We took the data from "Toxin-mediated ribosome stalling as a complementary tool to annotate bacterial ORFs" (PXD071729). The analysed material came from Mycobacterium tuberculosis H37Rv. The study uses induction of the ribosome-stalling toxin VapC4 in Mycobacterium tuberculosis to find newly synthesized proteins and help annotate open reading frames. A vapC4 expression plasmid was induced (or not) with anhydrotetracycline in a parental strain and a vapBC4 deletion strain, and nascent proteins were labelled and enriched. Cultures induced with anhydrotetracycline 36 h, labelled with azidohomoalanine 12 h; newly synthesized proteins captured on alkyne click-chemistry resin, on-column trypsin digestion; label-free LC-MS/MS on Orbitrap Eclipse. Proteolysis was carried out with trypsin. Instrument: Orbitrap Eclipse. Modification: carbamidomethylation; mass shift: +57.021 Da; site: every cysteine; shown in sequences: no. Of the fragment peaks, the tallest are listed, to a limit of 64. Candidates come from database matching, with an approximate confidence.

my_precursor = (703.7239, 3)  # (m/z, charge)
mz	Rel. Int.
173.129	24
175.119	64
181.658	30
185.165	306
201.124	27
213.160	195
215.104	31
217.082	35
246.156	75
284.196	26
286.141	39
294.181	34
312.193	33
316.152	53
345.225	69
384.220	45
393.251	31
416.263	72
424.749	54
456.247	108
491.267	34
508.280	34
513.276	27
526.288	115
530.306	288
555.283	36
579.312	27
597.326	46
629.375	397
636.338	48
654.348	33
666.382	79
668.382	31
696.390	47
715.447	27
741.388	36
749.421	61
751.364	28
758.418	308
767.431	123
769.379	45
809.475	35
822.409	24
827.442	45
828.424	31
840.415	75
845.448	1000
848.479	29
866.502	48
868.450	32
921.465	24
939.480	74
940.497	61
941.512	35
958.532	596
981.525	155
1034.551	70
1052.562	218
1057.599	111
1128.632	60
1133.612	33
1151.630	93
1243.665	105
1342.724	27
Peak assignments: {"y8": 845.448, "y9": 958.532, "y6": 629.375, "y7": 758.418, "a2": 185.165, "y5": 530.306, "b11": 1052.562, "b2": 213.160, "b10": 981.525, "b8": 767.431, "PLTVD internal": 526.288, "y10": 1057.599, "b5": 456.247, "y12": 1243.665, "b12": 1151.630, "b7": 666.382, "y2": 246.156, "y4": 416.263, "b11-H2O": 1034.551, "y3": 345.225, "y1": 175.119, "y19-NH3(2+)": 940.497, "b8-H2O": 749.421, "y11": 1128.632, "TVD internal": 316.152, "b9": 866.502, "PLTVDA internal": 597.326, "y8-H2O": 827.442, "VDA internal": 286.141, "y7-NH3": 741.388, "y9-NH3": 941.512, "SE internal": 217.082, "PLT-H2O internal": 294.181, "PLT internal": 312.193, "b12-H2O": 1133.612, "VD internal": 215.104, "y8-NH3": 828.424, "y13": 1342.724, "TV internal": 201.124, "y5-NH3": 513.276, "b3": 284.196, "TV-CO internal": 173.129}
Match: LVAGDPLTVDAVISEVNAVAR
P(correct): 0.99
Close rivals: nothing close
Modified residues: none | Monoisotopic mass: 2108.1477 Da | Explained intensity: 86% | Protein match: Probable uroporphyrin-III C-methyltransferase HemD (Uroporphyrinogen III methylase) (Urogen III methylase) (SUMT) (Urogen III methylase) (UROM) (hemD, Q6MX34) | Position in protein: 125-145 | Taxon: Mycobacterium tuberculosis | Residues whose order the peaks leave open: L1-V2, G4-D5, P6-L7